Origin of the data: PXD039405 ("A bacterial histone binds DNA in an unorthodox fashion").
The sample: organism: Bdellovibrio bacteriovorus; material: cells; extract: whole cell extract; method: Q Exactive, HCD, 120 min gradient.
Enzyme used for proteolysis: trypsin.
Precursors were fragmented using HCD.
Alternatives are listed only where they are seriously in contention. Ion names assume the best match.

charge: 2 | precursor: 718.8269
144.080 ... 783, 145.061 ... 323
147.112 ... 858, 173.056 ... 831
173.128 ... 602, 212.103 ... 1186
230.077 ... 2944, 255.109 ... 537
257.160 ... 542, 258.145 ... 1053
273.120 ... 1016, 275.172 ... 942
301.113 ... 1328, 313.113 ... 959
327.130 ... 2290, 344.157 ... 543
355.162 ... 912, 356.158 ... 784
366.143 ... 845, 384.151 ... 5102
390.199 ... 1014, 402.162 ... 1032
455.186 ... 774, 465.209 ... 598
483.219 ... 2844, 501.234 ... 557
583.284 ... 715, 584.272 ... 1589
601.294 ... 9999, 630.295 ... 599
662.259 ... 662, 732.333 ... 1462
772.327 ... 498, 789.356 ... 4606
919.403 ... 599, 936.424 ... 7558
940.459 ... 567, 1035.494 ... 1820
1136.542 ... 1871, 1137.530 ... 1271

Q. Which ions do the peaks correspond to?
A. y1 +K at 147.112, y2 +Q at 275.172, y3 +D at 390.199, y5 +PN at 601.294, y6 +M at 732.333, y7 +G at 789.356, y8 +F at 936.424, y9 +V at 1035.494, y10 +T at 1136.542, b2 +N[Deamidated]G at 173.056, b3 +G at 230.077, b4 +A at 301.113, b5 +T at 402.162, b6 +V at 501.234, y2-18 at 257.160, y2-17 at 258.145, y5-18 at 583.284, y5-17 at 584.272, y7-17 at 772.327, y8-17 at 919.403, b5-18 at 384.151, b6-18 at 483.219, b7-18 at 630.295, a2 at 145.061, a4 at 273.120, internal PN at 212.103, internal PND at 327.130, internal PNDQ at 455.186

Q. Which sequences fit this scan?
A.
1) N[Deamidated]GGATVFGMPNDQK (99%)

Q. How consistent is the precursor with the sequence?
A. Theoretical m/z = 718.8274, thus error = -0.6 ppm.

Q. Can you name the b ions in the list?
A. b2, b3, b4, b5 and b6.